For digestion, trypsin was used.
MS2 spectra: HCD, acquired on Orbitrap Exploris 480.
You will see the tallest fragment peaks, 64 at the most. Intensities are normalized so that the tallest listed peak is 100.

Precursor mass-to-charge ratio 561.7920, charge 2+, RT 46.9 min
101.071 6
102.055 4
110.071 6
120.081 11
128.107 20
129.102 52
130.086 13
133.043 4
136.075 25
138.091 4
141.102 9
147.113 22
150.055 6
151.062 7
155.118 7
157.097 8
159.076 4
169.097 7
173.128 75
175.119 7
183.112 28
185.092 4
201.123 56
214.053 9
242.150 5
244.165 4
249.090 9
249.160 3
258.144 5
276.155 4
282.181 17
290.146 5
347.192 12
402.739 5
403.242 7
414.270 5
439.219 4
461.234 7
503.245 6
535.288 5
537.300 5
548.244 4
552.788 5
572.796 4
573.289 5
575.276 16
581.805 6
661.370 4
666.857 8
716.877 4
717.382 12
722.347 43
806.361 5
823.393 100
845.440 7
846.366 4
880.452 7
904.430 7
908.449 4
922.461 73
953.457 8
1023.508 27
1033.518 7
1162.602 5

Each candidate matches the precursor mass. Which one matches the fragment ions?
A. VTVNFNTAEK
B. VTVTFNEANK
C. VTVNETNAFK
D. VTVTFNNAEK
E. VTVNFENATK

Candidate D, VTVTFNNAEK.

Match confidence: 99%
Peaks accounted for: 102.055 = E immonium, 120.081 = F immonium, 129.102 = y1-H2O, 130.086 = y1-NH3, 147.113 = y1, 173.128 = a2, 183.112 = b2-H2O, 201.123 = b2, 258.144 = y2-H2O, 276.155 = y2, 282.181 = b3-H2O, 347.192 = y3, 461.234 = y4, 552.788 = precursor-H2O++, 575.276 = y5, 722.347 = y6, 806.361 = y7-NH3, 823.393 = y7, 922.461 = y8, 1023.508 = y9